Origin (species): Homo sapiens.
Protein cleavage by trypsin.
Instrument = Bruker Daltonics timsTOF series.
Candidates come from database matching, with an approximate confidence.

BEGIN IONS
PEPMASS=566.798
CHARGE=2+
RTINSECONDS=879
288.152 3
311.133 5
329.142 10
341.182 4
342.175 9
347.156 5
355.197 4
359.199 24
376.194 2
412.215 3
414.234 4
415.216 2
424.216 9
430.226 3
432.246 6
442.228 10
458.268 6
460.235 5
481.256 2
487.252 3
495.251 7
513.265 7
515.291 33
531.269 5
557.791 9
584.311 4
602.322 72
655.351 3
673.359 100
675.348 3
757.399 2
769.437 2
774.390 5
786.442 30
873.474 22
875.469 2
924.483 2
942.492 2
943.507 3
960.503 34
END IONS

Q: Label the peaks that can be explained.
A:
mz,ion
359.199,y3 +PSR
458.268,y4 +V
515.291,y5 +G
602.322,y6 +S
673.359,y7 +A
786.442,y8 +L
873.474,y9 +S
960.503,y10 +S
347.156,b4
460.235,b5 +L
531.269,b6 +A
774.390,b9 +SGV
342.175,y3-NH3
584.311,y6-H2O
655.351,y7-H2O
942.492,y10-H2O
329.142,b4-H2O
442.228,b5-H2O
513.265,b6-H2O
557.791,parent-H2O 2+
288.152,int SSL
341.182,int SGVP

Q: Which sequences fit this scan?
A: TASSLASGVPSR (prob. 99%)